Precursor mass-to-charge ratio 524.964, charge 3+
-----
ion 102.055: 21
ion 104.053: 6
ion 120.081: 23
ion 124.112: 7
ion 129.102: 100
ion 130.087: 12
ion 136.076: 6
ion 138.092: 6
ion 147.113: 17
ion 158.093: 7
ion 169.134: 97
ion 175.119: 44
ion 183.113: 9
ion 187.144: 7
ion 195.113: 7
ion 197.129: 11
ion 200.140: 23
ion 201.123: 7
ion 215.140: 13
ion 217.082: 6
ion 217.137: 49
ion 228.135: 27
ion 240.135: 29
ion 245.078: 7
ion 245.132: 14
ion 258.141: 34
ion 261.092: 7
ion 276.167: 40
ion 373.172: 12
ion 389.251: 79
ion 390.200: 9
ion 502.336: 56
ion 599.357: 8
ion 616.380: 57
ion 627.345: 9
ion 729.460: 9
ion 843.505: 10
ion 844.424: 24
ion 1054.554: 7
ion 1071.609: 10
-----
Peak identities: 175.119 (y1 +R); 276.167 (y2 +T); 389.251 (y3 +I); 502.336 (y4 +I); 616.380 (y5 +N); 729.460 (y6 +L); 843.505 (y7 +N); 1071.609 (y9 +DL); 245.132 (b2 +LM); 844.424 (b7); 158.093 (y1-NH3); 599.357 (y5-NH3); 217.137 (a2); 187.144 (internal-IT-CO); 197.129 (internal-IT-H2O); 200.140 (internal-LN-CO); 215.140 (internal-IT); 228.135 (internal-LN); 261.092 (internal-ME); 373.172 (internal-EKD); 102.055 (imm E); 104.053 (imm M)
Interpretation: LMEKDLNLNIITR [99%]
PTMs: none
Theoretical neutral mass: 1571.8705 Da
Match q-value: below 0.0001
Source protein: PhoH-like protein (phoH, P46343)
Location: 31-43
Residues the ladder does not order: L1-M2, E3-K4, D5-L6

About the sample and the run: Organism: Bacillus subtilis subsp. subtilis str. 168. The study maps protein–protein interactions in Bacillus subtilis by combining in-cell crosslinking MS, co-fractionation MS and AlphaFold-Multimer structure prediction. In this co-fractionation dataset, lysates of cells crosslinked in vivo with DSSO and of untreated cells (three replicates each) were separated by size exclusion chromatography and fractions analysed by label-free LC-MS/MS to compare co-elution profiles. Sample conditions: strain: 168. Cleavage enzyme: trypsin. The instrument was Q Exactive.